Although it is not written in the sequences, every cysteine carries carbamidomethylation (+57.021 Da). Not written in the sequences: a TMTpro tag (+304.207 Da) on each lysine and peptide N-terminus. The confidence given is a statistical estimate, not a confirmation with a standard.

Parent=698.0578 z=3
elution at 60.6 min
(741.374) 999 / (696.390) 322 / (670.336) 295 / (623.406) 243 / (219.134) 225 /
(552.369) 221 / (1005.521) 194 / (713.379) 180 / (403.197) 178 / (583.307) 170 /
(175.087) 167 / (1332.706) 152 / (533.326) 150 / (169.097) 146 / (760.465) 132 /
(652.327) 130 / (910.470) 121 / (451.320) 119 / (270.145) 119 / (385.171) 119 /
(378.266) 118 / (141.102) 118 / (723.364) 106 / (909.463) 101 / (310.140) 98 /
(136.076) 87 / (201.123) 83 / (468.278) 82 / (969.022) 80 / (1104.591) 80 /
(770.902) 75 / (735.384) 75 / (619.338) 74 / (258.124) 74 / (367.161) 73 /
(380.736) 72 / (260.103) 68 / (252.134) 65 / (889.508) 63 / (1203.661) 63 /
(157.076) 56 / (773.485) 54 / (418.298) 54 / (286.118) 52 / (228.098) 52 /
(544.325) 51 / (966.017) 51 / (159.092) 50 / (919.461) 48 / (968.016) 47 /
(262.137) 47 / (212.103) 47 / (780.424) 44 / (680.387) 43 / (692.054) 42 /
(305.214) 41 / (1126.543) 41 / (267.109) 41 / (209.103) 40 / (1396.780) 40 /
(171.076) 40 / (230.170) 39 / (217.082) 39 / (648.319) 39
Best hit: IDYPPDVVEHATK - secure
Elemental formula: C83[13C]14H152N18[15N]4O28 | Precursor mass error: +0.9 ppm | Bonds covered: 10 of 12 | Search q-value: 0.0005 | Protein: Inter-alpha-trypsin inhibitor heavy chain H5 (Itih5, Q8BJD1) | Protein positions: 488-500 | Protein's organism: Mus musculus | Observed mass: 2091.152 Da | Stretches of unproven order: P4-D6
Labelled peaks: 136.076 [imm Y]; 305.214 [cleaved tag]; 310.140 [internal-PPD]; 380.736 [y4++]; 418.298 [b1]; 451.320 [y1]; 533.326 [b2]; 544.325 [y7++]; 552.369 [y2]; 623.406 [y3]; 692.054 [parent-H2O+++]; 696.390 [b3]; 735.384 [b10++]; 760.465 [y4]; 770.902 [b11++]; 780.424 [y11++]; 889.508 [y5]; 1005.521 [b6]; 1104.591 [b7]; 1203.661 [b8]; 1332.706 [b9]; 1396.780 [y10]

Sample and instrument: This sample is of Mus musculus origin. Sample conditions: extract: streptavidin-enriched biotinylated proteins; fraction: fraction 4. Digested with trypsin. Fragment ions were generated by HCD.